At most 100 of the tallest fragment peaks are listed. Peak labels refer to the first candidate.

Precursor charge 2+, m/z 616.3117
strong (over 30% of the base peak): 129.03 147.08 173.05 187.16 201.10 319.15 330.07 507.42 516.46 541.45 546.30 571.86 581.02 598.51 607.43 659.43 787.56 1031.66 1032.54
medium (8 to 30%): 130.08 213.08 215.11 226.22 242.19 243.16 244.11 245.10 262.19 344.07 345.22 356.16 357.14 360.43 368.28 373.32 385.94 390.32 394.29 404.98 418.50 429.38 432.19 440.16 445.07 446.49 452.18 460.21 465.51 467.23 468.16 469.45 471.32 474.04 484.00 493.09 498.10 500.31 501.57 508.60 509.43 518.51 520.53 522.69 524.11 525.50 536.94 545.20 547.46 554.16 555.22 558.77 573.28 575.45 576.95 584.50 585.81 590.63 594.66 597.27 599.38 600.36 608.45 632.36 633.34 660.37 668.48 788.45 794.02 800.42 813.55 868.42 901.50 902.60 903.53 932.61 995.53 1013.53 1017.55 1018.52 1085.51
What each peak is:
147.08	y1
262.19	y2
319.15	y3
432.19	y4
546.30	y5
659.43	y6
787.56	y7
902.60	y8
1031.66	y9
516.46	y9++
581.02	y10++
201.10	b2
330.07	b3
445.07	b4
573.28	b5
800.42	b7
1085.51	b10
129.03	y1-H2O
173.05	a2
607.43	parent-H2O++
547.46	y5 M+1
660.37	y6 M+1
788.45	y7 M+1
903.53	y8 M+1
1032.54	y9 M+1
Likeliest peptide: AEEDKLNLGDK (very strong, 99%)
Mods: none
Formula: C51H86N14O21
Monoisotopic mass: 1230.6092 Da
Precursor mass error: -0.3 ppm
Matched intensity: 43%
From protein: Putative hemin transport system permease protein HrtB (Ccel_0857, B8I8J6)
Protein positions: 178-188
Observed mass: 1230.609 Da
Order not fixed by the main ion series: none

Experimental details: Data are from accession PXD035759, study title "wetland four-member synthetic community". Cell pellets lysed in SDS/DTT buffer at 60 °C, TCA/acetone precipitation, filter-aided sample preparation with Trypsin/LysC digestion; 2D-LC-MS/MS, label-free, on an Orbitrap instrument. Protein digestion was performed with trypsin. Spectra were acquired by HCD fragmentation; the instrument was LTQ Orbitrap Elite. Low-resolution MS/MS; allow 0.5 m/z on fragment masses.